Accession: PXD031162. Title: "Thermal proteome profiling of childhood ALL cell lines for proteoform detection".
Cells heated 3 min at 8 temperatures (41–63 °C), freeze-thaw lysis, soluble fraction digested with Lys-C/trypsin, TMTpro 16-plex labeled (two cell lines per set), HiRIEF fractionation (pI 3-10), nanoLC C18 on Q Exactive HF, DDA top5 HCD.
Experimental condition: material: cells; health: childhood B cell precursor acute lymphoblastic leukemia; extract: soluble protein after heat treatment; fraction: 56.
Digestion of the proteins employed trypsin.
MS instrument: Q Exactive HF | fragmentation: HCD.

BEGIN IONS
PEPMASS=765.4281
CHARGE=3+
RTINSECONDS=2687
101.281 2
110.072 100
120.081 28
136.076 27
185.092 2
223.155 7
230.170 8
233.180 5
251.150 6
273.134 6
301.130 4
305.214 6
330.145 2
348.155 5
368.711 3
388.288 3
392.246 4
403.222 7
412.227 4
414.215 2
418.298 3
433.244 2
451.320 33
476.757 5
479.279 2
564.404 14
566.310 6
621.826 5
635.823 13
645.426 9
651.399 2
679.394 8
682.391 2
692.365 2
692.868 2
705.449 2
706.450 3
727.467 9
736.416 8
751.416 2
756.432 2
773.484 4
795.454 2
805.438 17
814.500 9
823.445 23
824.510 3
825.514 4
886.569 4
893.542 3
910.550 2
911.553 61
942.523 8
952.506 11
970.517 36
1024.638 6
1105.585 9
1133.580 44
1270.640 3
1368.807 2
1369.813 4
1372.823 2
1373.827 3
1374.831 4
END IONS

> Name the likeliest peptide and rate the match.
[TMTpro]-SSSLGSFYHLPSYLK[TMTpro] [secure, 99%]

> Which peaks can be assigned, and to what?
110.072 (imm. H); 120.081 (imm. F); 136.076 (imm. Y); 185.092 (internal PS); 223.155 (internal HL-CO); 251.150 (internal HL); 273.134 (internal YH-CO); 301.130 (internal YH); 305.214 (whole tag); 330.145 (internal PSY-H2O); 348.155 (internal PSY); 392.246 (b1); 414.215 (internal YHL); 451.320 (y1); 479.279 (b2); 564.404 (y2); 566.310 (b3); 635.823 (b9²⁺); 651.399 (a4); 679.394 (b4); 692.365 (b10²⁺); 692.868 (b10²⁺+i); 727.467 (y3); 736.416 (b5); 795.454 (a6); 805.438 (b6-H2O); 814.500 (y4); 823.445 (b6); 893.542 (y5-H2O); 911.553 (y5); 942.523 (a7); 952.506 (b7-H2O); 970.517 (b7); 1024.638 (y6); 1105.585 (a8); 1133.580 (b8); 1270.640 (b9)

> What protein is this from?
Huntingtin (HTT, P42858), residues 1224 to 1238.

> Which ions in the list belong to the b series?
b1, b2, b3, b4, b5, b6, b7, b8, b9 and b10.